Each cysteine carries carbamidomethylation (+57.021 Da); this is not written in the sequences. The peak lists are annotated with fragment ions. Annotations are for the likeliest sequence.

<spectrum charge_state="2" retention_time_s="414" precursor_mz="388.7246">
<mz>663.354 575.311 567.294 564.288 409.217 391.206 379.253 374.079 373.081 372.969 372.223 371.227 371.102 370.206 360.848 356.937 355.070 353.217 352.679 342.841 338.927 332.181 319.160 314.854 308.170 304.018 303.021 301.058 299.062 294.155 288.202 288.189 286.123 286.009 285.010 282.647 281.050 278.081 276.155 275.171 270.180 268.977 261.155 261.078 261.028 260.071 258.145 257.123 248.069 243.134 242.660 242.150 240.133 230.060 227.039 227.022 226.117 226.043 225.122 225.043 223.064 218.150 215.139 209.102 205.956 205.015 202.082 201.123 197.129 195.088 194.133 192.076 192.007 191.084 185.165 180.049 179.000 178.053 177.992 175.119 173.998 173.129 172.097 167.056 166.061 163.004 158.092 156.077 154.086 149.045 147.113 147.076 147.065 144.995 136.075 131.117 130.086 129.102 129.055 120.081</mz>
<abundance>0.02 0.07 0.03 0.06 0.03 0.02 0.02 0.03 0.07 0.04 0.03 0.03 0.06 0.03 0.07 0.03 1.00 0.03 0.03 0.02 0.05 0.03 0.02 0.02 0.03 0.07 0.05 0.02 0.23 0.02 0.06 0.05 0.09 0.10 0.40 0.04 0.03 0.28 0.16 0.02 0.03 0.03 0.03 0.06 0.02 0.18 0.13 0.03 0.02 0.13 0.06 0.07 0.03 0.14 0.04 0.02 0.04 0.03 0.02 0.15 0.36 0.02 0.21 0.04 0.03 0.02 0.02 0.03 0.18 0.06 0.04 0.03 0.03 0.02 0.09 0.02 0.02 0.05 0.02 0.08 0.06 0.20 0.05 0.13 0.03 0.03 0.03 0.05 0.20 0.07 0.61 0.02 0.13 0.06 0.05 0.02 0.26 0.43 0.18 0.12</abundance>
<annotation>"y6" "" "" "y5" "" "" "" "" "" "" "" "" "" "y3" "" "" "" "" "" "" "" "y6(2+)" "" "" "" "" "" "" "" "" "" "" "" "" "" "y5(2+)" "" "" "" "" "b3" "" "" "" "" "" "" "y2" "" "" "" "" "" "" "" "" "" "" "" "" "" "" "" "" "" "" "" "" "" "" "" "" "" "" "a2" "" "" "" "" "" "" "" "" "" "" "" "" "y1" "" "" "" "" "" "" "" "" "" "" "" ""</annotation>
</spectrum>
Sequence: IVGHLTH, 55%; else anything else, 45%
Observed mass: 775.435 Da

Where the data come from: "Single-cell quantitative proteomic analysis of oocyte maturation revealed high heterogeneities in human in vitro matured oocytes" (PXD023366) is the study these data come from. The sample material stems from Homo sapiens. Conditions of this sample: material: oocyte (single cell); time: metaphase II; treatment: in vivo maturation. The digestion used trypsin. Acquired on Q Exactive HF with HCD.